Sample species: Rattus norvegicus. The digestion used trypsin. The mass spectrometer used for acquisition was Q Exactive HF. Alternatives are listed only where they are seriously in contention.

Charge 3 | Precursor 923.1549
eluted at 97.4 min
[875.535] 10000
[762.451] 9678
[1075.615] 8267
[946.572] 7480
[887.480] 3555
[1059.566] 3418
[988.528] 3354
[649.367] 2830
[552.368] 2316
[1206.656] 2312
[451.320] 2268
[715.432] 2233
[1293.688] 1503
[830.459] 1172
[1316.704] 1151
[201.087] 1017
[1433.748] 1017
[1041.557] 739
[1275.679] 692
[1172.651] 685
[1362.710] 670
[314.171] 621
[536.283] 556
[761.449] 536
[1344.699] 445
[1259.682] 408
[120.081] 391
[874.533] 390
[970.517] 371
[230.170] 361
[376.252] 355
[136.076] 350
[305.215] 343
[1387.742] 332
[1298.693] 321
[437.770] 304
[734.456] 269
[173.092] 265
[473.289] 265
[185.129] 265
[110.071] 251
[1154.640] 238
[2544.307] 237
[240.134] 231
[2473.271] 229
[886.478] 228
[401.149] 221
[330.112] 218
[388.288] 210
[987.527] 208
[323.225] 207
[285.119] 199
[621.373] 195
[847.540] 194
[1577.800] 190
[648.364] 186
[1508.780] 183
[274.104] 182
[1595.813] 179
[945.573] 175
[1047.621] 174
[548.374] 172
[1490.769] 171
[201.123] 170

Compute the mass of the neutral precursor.
2766.443 Da, calculated as (m/z − 1.00728) × 3.

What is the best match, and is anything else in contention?
[TMTpro]-AC[Carbamidomethyl]LLIAEMSSAGSLATGDYTK[TMTpro] (prob. 0.99)

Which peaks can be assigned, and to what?
y1 (451.320) | y2 (552.368) | y3 (715.432) | y4 (830.459) | y5 (887.480) | y6 (988.528) | y7 (1059.566) | y8 (1172.651) | y9 (1259.682) | y10 (1316.704) | y11 (1387.742) | b1 (376.252) | b2 (536.283) | b3 (649.367) | b4 (762.451) | b5 (875.535) | b6 (946.572) | b7 (1075.615) | b8 (1206.656) | b9 (1293.688) | b12 (1508.780) | b13 (1595.813) | y6-H2O (970.517) | y7-H2O (1041.557) | y8-H2O (1154.640) | y10-H2O (1298.693) | b9-H2O (1275.679) | b10-H2O (1362.710) | b11-H2O (1433.748) | b12-H2O (1490.769) | b13-H2O (1577.800) | a3 (621.373) | a4 (734.456) | a5 (847.540) | a7 (1047.621) | internal AT (173.092) | internal IA (185.129) | internal AE (201.087) | internal SL (201.123) | internal TGD (274.104) | internal IAE (314.171) | imm. Y (136.076) | tag ion (305.215)